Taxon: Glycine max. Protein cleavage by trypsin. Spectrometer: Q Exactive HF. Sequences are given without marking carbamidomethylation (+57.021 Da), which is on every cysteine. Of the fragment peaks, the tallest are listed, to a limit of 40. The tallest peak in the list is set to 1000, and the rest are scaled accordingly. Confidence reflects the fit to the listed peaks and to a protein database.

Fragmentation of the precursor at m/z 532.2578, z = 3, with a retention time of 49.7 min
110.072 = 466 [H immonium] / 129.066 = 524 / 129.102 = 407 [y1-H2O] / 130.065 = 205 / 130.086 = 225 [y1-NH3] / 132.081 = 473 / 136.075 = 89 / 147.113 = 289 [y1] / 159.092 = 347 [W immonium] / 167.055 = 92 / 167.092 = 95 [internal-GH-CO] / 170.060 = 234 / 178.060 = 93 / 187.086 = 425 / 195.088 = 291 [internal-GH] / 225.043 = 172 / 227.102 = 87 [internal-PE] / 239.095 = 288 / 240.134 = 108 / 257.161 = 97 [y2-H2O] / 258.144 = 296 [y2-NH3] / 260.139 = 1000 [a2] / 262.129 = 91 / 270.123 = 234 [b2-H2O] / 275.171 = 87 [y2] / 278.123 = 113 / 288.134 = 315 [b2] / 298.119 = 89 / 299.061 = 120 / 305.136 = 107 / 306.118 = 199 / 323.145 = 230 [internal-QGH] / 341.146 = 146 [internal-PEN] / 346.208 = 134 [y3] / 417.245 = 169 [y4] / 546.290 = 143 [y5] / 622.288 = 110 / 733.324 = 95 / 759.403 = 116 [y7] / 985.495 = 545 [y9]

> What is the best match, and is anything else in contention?
TWQGHPENVEAAQK, confident, 98%

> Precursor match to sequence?
Using the theoretical m/z of 532.2585, one obtains an error of -1.3 ppm.

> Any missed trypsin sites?
There are none.